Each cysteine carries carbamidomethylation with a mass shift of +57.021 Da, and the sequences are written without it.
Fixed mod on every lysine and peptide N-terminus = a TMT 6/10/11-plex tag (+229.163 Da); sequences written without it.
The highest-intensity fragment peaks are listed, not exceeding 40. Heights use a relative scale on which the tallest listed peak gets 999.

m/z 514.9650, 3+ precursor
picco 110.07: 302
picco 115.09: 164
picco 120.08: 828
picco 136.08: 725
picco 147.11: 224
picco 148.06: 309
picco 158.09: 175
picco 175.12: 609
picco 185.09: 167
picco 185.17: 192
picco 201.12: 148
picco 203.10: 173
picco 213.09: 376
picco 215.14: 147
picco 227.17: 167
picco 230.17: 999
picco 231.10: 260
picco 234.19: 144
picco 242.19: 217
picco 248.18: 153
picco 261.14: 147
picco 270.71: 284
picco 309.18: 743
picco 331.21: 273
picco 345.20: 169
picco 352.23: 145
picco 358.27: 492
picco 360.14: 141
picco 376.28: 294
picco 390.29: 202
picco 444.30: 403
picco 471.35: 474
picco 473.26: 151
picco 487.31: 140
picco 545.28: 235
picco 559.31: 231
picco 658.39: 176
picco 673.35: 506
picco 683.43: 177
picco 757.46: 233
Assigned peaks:
mz,ion
175.12,y1 +R
331.21,y3 +GV
658.39,y6 +LVD
757.46,y7 +V
559.31,b3 +NSQ
673.35,b4 +N
158.09,y1-17
230.17,tag ion
Proposed sequence: NSQNIVLVDGVR, probability 99%
Modifications: only the fixed ones | Elemental formula: C63[13C]4H116N19[15N]O21 | Bonds covered: 6 of 11 | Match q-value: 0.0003 | Protein: acetyl-CoA C-acyltransferase (Mtpbeta, O77466) | Species: Drosophila melanogaster

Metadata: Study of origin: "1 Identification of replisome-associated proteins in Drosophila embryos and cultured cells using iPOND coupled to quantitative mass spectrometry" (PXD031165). Source organism: Drosophila melanogaster. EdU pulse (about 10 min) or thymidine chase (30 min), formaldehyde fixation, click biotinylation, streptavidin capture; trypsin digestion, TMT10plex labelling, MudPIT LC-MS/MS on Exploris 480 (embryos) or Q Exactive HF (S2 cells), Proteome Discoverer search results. Sample details: extract: iPOND streptavidin pull-down of EdU-labelled nascent chromatin; multiplexed conditions: EdU pulse and thymidine chase replicates. The peptides come from proteins digested with trypsin. Note that fragmentation was by HCD.